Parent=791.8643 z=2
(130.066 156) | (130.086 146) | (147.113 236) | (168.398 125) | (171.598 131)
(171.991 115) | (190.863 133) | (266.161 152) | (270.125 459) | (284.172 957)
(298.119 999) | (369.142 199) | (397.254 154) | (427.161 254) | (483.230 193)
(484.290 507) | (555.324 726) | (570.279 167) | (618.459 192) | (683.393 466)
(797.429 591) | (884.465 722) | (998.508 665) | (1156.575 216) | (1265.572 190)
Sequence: [-17.0265]-QWEGTNSNQASLHK (99%)
Monoisotopic mass: 1581.7172 Da | Matched intensity: 84% | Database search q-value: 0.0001 | Precursor neutral mass: 1581.714 Da
Peak assignments: 130.086 = y1-NH3; 147.113 = y1; 266.161 = y2-H2O; 270.125 = a2; 284.172 = y2; 298.119 = b2; 397.254 = y3; 427.161 = b3; 484.290 = y4; 555.324 = y5; 570.279 = y11-NH3++; 683.393 = y6; 797.429 = y7; 884.465 = y8; 998.508 = y9; 1156.575 = y11

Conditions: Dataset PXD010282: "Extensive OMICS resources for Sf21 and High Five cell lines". The study covers Spodoptera frugiperda and Trichoplusia ni. Sample conditions: strain: High Five; material: cells; extract: tryptic peptides, high pH reversed-phase prefractionated; method: MaxQuant Andromeda peak list, HCD FTMS. The sample was digested using trypsin. The software merged each recognised isotope cluster into one peak at charge 1.